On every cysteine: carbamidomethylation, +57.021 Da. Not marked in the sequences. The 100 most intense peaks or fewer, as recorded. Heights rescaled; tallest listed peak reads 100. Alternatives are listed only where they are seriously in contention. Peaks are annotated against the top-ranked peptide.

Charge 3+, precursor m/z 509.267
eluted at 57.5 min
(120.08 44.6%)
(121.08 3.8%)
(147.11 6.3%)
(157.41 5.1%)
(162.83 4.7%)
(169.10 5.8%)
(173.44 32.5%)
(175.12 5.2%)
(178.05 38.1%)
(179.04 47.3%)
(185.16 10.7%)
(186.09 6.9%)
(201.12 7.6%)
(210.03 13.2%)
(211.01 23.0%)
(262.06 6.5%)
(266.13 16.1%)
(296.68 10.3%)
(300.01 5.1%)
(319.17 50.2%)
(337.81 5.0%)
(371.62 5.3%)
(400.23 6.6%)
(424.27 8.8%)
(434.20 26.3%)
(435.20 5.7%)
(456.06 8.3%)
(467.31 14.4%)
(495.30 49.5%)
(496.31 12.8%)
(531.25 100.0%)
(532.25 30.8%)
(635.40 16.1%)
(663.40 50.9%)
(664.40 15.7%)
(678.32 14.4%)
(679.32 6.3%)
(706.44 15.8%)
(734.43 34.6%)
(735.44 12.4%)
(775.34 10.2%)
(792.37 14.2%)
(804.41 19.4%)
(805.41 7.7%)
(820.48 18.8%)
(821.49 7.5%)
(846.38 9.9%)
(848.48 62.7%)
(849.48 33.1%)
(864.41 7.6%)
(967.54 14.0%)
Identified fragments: 175.12: y1 +R | 319.17: y3 +SG | 434.20: y4 +D | 531.25: y5 +P | 266.13: y5²⁺ | 678.32: y6 +F | 792.37: y7 +N | 424.27: b4 | 495.30: b5 +A | 296.68: b6²⁺ +P | 663.40: b7 +A | 734.43: b8 +A | 848.48: b9 +N | 775.34: y7-NH3 | 846.38: y8-NH3 | 467.31: a5 | 635.40: a7 | 706.44: a8 | 820.48: a9 | 169.10: int(PA) | 186.09: int(AN) | 120.08: imm. F | 121.08: imm. F+i | 435.20: y4+i | 496.31: b5+i | 532.25: y5+i | 664.40: b7+i | 679.32: y6+i | 735.44: b8+i | 849.48: b9+i
Putative peptide: RPAVAPAANFPDSGR
Confidence: 99%
Mods: none; Calculated mass: 1524.7797 Da; Intensity explained: 72%; Backbone bonds with an ion: 10 of 14; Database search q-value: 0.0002; Organism: Mus musculus; Precursor neutral mass: 1524.779 Da; Order taken from the database: R1-V4, S13-G14

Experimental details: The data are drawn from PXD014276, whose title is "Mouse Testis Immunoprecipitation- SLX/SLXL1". Sample source (organism): Mus musculus. Experimental condition: material: testis lysate; treatment: SLX/SLXL1 antibody immunoprecipitation. enzyme=trypsin. Fragmentation: HCD.